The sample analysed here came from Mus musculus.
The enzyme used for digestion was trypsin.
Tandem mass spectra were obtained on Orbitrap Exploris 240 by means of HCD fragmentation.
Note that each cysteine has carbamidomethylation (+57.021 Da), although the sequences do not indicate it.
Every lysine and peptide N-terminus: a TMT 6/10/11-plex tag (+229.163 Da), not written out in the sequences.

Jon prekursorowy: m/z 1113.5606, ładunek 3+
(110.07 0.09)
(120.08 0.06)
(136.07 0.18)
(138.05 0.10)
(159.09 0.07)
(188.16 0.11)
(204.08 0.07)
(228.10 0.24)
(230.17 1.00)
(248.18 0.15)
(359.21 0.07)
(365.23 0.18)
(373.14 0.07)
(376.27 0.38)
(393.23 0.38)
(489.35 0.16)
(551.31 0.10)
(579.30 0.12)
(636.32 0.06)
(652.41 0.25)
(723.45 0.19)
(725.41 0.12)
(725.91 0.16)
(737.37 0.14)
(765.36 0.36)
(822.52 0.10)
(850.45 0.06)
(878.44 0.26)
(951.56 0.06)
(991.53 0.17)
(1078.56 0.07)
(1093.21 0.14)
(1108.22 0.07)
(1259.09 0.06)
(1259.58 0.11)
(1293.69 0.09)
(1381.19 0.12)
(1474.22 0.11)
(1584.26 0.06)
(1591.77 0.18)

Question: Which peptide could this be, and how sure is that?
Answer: YWGEIISQQYNYDRDNIEVAYLK
How sure: confident, 99%

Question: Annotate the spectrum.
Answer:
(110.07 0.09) unassigned
(120.08 0.06) unassigned
(136.07 0.18) immonium Y
(138.05 0.10) unassigned
(159.09 0.07) immonium W
(188.16 0.11) unassigned
(204.08 0.07) unassigned
(228.10 0.24) unassigned
(230.17 1.00) whole tag
(248.18 0.15) unassigned
(359.21 0.07) unassigned
(365.23 0.18) a1
(373.14 0.07) WGE internal
(376.27 0.38) y1
(393.23 0.38) b1
(489.35 0.16) y2
(551.31 0.10) a2
(579.30 0.12) b2
(636.32 0.06) b3
(652.41 0.25) y3
(723.45 0.19) y4
(725.41 0.12) y10²⁺
(725.91 0.16) y10²⁺ isotope
(737.37 0.14) a4
(765.36 0.36) b4
(822.52 0.10) y5
(850.45 0.06) a5
(878.44 0.26) b5
(951.56 0.06) y6
(991.53 0.17) b6
(1078.56 0.07) b7
(1093.21 0.14) unassigned
(1108.22 0.07) unassigned
(1259.09 0.06) b18²⁺
(1259.58 0.11) b18²⁺ isotope
(1293.69 0.09) unassigned
(1381.19 0.12) unassigned
(1474.22 0.11) unassigned
(1584.26 0.06) unassigned
(1591.77 0.18) unassigned

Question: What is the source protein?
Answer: Insulin-degrading enzyme (Ide, Q9JHR7), residues 907 to 929.

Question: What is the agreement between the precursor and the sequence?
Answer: theoretical_mz=1113.5748; error=-12.7 ppm.

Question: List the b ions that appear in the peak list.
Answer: b1, b2, b3, b4, b5, b6, b7 and b18.

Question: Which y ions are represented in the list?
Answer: y1, y2, y3, y4, y5, y6 and y10.